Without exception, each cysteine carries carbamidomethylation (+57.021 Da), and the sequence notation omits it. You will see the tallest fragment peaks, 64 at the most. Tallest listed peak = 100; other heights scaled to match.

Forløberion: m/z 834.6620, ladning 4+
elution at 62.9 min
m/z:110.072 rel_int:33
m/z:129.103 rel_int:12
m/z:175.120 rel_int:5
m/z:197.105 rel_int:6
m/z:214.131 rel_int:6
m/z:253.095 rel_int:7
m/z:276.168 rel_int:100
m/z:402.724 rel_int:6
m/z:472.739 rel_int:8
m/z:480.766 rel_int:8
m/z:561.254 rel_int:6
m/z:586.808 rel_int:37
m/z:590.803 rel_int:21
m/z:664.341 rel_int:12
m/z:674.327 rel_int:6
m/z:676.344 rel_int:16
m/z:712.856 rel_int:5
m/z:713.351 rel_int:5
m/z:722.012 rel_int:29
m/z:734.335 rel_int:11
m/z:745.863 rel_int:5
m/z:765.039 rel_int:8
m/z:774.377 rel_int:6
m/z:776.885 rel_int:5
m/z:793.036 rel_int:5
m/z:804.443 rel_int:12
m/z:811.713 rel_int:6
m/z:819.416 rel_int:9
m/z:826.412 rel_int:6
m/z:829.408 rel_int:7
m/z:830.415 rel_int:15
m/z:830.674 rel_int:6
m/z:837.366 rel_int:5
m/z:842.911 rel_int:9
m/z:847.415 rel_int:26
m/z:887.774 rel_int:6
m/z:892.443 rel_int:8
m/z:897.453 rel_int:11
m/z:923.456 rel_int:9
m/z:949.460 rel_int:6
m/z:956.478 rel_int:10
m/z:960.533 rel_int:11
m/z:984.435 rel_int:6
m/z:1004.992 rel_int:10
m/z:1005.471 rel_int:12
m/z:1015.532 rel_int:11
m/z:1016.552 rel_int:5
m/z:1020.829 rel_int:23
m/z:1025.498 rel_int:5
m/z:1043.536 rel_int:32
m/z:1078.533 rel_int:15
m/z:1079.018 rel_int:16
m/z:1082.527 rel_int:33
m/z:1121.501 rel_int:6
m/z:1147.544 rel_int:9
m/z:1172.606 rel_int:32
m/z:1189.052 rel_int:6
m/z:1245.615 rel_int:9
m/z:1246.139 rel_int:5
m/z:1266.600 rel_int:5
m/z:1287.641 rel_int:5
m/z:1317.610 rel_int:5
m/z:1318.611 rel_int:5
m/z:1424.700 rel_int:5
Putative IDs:
1. GRPEYMIPVHFYGHVQHDPDGVKWVDTR, 99%
Mods: none; Theoretical neutral mass: 3334.6094 Da; Explained intensity: 78%; Bonds covered: 21 of 27; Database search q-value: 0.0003; Protein: Alpha-1,4 glucan phosphorylase (PYGM, A0A6J0UG01); Protein's organism: Pogona vitticeps; Measured neutral mass: 3334.619 Da
Explained peaks:
175.120 y1
276.168 y2
676.344 y5
804.443 y6
402.724 y6(2+)
960.533 y8
480.766 y8(2+)
1172.606 y10
586.808 y10(2+)
1287.641 y11
1424.700 y12
712.856 y12(2+)
776.885 y13(2+)
826.412 y14(2+)
923.456 y16(2+)
1004.992 y17(2+)
1078.533 y18(2+)
765.039 y19(3+)
830.415 y21(3+)
214.131 b2
734.335 b6
847.415 b7
472.739 b8(2+)
1043.536 b9
590.803 b10(2+)
664.341 b11(2+)
745.863 b12(2+)
774.377 b13(2+)
842.911 b14(2+)
892.443 b15(2+)
956.478 b16(2+)
1082.527 b18(2+)
722.012 b18(3+)
811.713 b21(3+)
1266.600 b22(2+)
949.460 b24(3+)
1020.829 b26(3+)
197.105 b2-NH3
829.408 b7-H2O
253.095 int(HD)
110.072 Imm-H

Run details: The study covers Anolis carolinensis and Pogona vitticeps. The study tests whether genes linked to claws (hair keratin homologs and epidermal differentiation complex genes EDYM1 and EDCCs) are expressed as proteins in lizard claws. Claws or claw-bearing toes and skin of the green anole and bearded dragon were compared by shotgun proteomics. The sample: material: back skin. Protease: trypsin. Precursors were fragmented using HCD; instrument: Orbitrap Exploris 480.